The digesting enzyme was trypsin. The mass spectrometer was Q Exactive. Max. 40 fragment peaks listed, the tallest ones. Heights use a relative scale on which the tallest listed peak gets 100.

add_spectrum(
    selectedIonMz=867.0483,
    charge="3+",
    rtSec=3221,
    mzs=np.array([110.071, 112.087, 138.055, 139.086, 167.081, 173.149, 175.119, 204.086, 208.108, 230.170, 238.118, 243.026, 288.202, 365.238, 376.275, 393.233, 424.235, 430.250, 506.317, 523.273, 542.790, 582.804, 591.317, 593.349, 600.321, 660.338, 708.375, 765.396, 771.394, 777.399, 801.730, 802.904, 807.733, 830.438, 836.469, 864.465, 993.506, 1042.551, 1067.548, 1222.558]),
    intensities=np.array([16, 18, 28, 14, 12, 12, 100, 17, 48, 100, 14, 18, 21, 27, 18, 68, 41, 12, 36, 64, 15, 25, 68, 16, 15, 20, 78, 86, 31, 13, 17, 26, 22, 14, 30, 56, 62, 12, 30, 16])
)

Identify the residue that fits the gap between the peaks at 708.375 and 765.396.
Delta = 57.021; match: glycine (G) (residue mass 57.021).

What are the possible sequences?
(tmt)-YISDGVEC(cam)S(ph)PPAS(ph)PARPNHR
Reliability: confident, 99%

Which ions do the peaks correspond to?
175.119 is y1 | 523.273 is y4 | 424.235 is y7(2+) | 393.233 is b1 | 506.317 is b2 | 593.349 is b3 | 708.375 is b4 | 765.396 is b5 | 864.465 is b6 | 993.506 is b7 | 830.438 is y7-17 | 542.790 is y10-98(2+) | 591.317 is y11-98(2+) | 1222.558 is b9-98 | 365.238 is a1 | 836.469 is a6 | 110.071 is H immonium | 112.087 is R-17 immonium | 230.170 is whole tag